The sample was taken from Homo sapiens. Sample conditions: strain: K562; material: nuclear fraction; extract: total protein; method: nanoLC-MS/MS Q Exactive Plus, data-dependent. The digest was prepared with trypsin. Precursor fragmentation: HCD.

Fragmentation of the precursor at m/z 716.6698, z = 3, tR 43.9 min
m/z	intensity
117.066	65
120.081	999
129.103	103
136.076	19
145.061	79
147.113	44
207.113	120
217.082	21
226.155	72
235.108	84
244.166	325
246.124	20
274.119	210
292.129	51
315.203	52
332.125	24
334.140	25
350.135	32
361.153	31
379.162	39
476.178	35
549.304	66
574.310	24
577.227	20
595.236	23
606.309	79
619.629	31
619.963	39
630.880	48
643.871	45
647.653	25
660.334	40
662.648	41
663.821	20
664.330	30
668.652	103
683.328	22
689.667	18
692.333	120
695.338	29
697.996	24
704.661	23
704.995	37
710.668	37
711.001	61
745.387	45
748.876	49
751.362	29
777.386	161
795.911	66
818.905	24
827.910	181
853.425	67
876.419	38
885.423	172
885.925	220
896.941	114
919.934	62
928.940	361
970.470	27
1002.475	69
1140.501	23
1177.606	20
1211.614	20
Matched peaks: {"117.066": "a2", "120.081": "imm. F", "129.103": "y1-18", "145.061": "b2", "147.113": "y1", "207.113": "int. SF-28", "217.082": "int. DT", "226.155": "y2-18", "235.108": "int. SF", "244.166": "y2", "274.119": "b3-18", "292.129": "b3", "315.203": "y3", "332.125": "int. FSD-18", "350.135": "int. FSD", "361.153": "b4-18", "379.162": "b4", "476.178": "b5-18", "549.304": "y5", "574.310": "y11-64^2+", "577.227": "b6-18", "595.236": "b6", "606.309": "y11^2+", "619.629": "y18^3+", "619.963": "y18^3+ isotope", "660.334": "y13-64^2+", "663.821": "y12^2+", "664.330": "y6", "668.652": "y19^3+", "683.328": "y13-18^2+", "692.333": "y13^2+", "695.338": "prec-64^3+", "710.668": "prec-18^3+", "711.001": "prec-18^3+ isotope", "745.387": "y15-64^2+", "748.876": "y14^2+", "751.362": "y7", "777.386": "y15^2+", "795.911": "y16-64^2+", "818.905": "y16-18^2+", "827.910": "y16^2+", "853.425": "y17-64^2+", "876.419": "y17-18^2+", "885.423": "y17^2+", "885.925": "y17^2+ isotope", "896.941": "y18-64^2+", "919.934": "y18-18^2+", "928.940": "y18^2+", "970.470": "y19-64^2+", "1002.475": "y19^2+", "1211.614": "y11"}
Leading candidate: GSFSDTGLGDGKM(ox)KSDSFAPK
P(correct): 99%
Chemical formula: C91H142N24O34S | Calculated mass: 2146.9841 Da | Precursor error: +1.6 ppm | Share of listed intensity explained: 93% | Bonds covered: 15 of 20 | Protein's organism: Homo sapiens | Observed mass: 2146.988 Da